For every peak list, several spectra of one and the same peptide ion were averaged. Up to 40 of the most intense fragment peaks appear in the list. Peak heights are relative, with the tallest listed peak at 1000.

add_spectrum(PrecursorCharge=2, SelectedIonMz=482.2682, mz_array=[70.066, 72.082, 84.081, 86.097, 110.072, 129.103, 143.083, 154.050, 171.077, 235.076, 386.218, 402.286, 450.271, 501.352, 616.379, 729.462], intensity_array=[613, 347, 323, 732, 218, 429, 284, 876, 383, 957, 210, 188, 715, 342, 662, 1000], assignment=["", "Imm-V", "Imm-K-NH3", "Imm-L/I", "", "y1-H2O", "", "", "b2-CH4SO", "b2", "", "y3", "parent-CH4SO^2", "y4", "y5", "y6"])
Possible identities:
#1 SM(ox)LDVVRK: very high, 99%
Modified residues: oxidation on M2 | Share of listed intensity explained: 73% | Bond coverage: 4 of 7 | From protein: Protein GrpE (grpE, P09372) | Protein's organism: Escherichia coli

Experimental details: Origin (species): Escherichia coli. The experiment used HCD for fragmentation.